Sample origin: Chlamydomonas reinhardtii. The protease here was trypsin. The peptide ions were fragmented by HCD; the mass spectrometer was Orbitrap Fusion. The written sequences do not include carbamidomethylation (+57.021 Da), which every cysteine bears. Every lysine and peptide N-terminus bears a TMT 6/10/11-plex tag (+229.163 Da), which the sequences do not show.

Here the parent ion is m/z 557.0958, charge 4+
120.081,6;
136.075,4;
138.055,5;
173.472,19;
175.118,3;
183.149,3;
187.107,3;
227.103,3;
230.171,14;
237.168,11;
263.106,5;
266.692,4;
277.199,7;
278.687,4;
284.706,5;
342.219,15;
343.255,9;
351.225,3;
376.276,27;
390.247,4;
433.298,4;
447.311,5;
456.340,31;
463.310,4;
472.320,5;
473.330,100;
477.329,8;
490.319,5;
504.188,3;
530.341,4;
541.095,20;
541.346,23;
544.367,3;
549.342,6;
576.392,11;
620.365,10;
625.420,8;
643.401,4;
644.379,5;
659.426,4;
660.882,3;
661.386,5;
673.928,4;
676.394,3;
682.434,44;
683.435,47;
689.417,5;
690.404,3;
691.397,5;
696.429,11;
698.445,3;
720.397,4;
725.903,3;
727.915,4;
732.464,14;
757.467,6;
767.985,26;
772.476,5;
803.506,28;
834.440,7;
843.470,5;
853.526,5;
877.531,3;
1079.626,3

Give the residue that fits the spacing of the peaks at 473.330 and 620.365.
Subtraction gives 147.035, which matches the residue mass of methionine (M) with oxidation (147.035).

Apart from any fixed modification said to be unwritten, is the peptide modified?
Yes, it bears oxidation on M12.

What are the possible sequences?
LLPEPIKDVAAM[+15.9949]PK
Confidence: confident, 99%

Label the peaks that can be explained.
y1 at 376.276; y2 at 473.330; y2++ at 237.168; y3 at 620.365; y4 at 691.397; y10++ at 772.476; b1 at 343.255; b2 at 456.340; b4 at 682.434; b7++ at 625.420; b9++ at 732.464; b10++ at 767.985; b11++ at 803.506; y5-CH4SO at 698.445; b8-H2O++ at 673.928; p-CH4SO++++ at 541.095; int(PE) at 227.103; int(KDVA) at 643.401; int(PIKD) at 683.435; intact tag at 230.171; p-CH4SO++++ isotope at 541.346